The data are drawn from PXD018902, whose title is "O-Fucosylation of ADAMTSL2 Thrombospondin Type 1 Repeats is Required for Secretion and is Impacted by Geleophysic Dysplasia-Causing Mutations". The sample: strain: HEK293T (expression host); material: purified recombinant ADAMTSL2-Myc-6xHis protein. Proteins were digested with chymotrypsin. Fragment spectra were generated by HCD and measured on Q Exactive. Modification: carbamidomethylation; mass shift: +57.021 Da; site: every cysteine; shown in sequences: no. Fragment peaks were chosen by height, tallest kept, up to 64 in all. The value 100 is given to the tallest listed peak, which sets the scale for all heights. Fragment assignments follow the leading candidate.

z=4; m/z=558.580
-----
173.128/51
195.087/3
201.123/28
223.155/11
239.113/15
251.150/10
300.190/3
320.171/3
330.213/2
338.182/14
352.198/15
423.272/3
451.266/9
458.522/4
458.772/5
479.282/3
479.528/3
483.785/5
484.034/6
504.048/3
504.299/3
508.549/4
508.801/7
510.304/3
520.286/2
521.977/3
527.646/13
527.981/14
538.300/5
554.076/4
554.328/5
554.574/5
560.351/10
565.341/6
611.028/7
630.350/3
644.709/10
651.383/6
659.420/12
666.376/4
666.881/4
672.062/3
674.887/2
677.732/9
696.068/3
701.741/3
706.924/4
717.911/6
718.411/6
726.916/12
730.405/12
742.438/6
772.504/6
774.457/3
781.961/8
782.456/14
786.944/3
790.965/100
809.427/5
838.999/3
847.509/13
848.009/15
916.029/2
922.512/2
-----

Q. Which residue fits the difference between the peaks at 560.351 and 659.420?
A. The difference is 99.069, which corresponds to valine (V), residue mass 99.068.

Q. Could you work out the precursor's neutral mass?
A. (m/z − 1.00728) × 4 = 2230.291 Da.

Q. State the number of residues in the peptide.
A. Number of residues: 20.

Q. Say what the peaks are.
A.
* 560.351 = y4
* 659.420 = y5
* 330.213 = y5²⁺
* 772.504 = y6
* 706.924 = y12²⁺
* 742.438 = y13²⁺
* 790.965 = y14²⁺
* 527.646 = y14³⁺
* 847.509 = y15²⁺
* 565.341 = y15³⁺
* 916.029 = y16²⁺
* 611.028 = y16³⁺
* 644.709 = y17³⁺
* 483.785 = y17⁴⁺
* 677.732 = y18³⁺
* 508.549 = y18⁴⁺
* 201.123 = b2
* 300.190 = b3
* 538.300 = b5
* 651.383 = b6
* 666.376 = b13²⁺
* 730.405 = b14²⁺
* 786.944 = b15²⁺
* 781.961 = y14-H2O²⁺
* 782.456 = y14-NH3²⁺
* 838.999 = y15-NH3²⁺
* 520.286 = b5-H2O
* 173.128 = a2
* 510.304 = a5
* 554.076 = p-H2O⁴⁺
* 554.328 = p-NH3⁴⁺
* 223.155 = int HI-CO
* 239.113 = int TH
* 251.150 = int HI
* 320.171 = int VTH-H2O
* 338.182 = int VTH
* 352.198 = int THI
* 451.266 = int LVTH
* 484.034 = y17⁴⁺ 13C
* 508.801 = y18⁴⁺ 13C
* 527.981 = y14³⁺ 13C
* 554.574 = p-NH3⁴⁺ 13C
* 666.881 = b13²⁺ 13C
* 848.009 = y15²⁺ 13C

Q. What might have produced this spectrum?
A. SLVTHIPAGARDIQIVERKK
Estimated confidence: 0.99